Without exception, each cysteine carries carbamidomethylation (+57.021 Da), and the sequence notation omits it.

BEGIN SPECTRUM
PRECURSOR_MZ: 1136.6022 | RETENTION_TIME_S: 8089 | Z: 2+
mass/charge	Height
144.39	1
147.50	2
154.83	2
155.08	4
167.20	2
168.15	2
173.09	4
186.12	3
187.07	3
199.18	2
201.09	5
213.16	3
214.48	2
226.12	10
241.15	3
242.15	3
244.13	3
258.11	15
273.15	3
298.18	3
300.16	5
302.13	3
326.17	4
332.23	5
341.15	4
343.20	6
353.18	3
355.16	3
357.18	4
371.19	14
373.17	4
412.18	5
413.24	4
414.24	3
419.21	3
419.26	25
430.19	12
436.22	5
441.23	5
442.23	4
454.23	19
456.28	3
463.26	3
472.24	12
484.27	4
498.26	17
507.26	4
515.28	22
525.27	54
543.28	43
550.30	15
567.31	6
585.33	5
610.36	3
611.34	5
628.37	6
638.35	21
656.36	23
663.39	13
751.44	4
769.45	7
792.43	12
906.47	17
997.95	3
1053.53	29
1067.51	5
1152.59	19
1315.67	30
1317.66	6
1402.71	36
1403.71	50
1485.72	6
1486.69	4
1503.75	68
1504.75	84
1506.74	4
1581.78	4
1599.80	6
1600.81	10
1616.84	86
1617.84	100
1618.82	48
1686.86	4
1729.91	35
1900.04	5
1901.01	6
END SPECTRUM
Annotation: 332.23 y(3) | 419.26 y(4) | 550.30 y(5) | 663.39 y(6) | 792.43 y(7) | 906.47 y(8) | 1053.53 y(9) | 1152.59 y(10) | 1315.67 y(11) | 1402.71 y(12) | 1503.75 y(13) | 1616.84 y(14) | 1729.91 y(15) | 1900.04 y(17) | 173.09 b(2) | 244.13 b(3) | 373.17 b(4) | 430.19 b(5) | 543.28 b(6) | 656.36 b(7) | 769.45 b(8) | 1485.72 y(13)-18 | 1599.80 y(14)-17 | 155.08 b(2)-18 | 226.12 b(3)-18 | 355.16 b(4)-18 | 412.18 b(5)-18 | 525.27 b(6)-18 | 638.35 b(7)-18 | 751.44 b(8)-18 | 515.28 a(6) | 628.37 a(7) | 186.12 int GK | 187.07 int EG | 201.09 int AE | 258.11 int AEG | 273.15 int SGK | 300.16 int EGL | 302.13 int TAE | 357.18 int NEL | 371.19 int AEGL | 413.24 int EGLI | 1504.75 y(13) M+1 | 1600.81 y(14)-17 M+1 | 1617.84 y(14) M+1
Best match: ATAEGLILTSYVFNELMSGKK, probability 99%
Modified residues: none | Precursor error: +3.4 ppm | Intensity explained: 76% | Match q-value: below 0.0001 | Protein: Probable cytosol aminopeptidase (pepA, Q6MH10) | Organism: Bdellovibrio bacteriovorus | Neutral mass: 2271.190 Da | Stretches of unproven order: A1-T2, G19-K21

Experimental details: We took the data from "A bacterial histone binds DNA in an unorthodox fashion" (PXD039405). Experimental condition: organism: Bdellovibrio bacteriovorus; material: cells; extract: whole cell extract; method: Q Exactive, HCD, 120 min gradient. Digestion protease: trypsin. These are HCD spectra.